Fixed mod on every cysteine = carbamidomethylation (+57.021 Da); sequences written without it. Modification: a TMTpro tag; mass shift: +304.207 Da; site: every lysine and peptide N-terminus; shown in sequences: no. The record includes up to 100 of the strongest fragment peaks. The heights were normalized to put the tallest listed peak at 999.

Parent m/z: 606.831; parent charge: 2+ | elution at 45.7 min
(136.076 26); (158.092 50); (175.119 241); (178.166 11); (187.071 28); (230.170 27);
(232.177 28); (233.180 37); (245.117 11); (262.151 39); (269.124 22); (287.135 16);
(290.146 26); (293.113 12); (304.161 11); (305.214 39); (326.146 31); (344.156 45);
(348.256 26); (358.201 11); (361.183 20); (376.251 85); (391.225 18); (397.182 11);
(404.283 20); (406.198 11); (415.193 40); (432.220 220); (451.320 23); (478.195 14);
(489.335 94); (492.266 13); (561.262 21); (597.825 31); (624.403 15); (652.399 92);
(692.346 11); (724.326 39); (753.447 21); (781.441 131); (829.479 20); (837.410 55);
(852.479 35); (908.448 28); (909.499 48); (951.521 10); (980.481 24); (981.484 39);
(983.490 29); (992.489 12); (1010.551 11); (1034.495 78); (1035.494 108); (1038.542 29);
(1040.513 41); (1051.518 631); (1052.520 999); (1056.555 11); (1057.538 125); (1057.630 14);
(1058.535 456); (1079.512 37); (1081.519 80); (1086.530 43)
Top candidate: ALYEAGER (99%)
PTMs: only the fixed ones
From protein: Annexin A1 (Anxa1, P10107)
Position in protein: 205-212
Fragment annotation: 175.119: y1, 432.220: y4, 781.441: b4, 489.335: b2, 652.399: b3, 376.251: b1, 837.410: y7, 158.092: y1-NH3, 909.499: b6, 344.156: y3-NH3, 415.193: y4-NH3, 724.326: y6, 305.214: whole tag, 852.479: b5, 597.825: p-H2O 2+, 1038.542: b7, 348.256: a1, 136.076: imm(Y), 753.447: a4, 561.262: y5, 361.183: y3, 287.135: y2-NH3, 624.403: a3, 406.198: internal-LYE, 1010.551: a7, 304.161: y2

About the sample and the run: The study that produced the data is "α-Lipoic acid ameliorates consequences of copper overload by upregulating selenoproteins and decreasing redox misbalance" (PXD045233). The biological material was derived from Mus musculus. The study tests whether alpha-lipoic acid (LA) mitigates copper overload in mouse 3T3-L1 preadipocytes lacking the copper transporter Atp7a, comparing it with the copper chelator bathocuproinedisulfonate (BCS). Wild type and Atp7a knockout cells were treated with or without LA or BCS for 10 days, and their proteomes were compared by TMT-labelled and DIA proteomics. Proteins were subjected to digestion with trypsin. Fragmentation was done with HCD.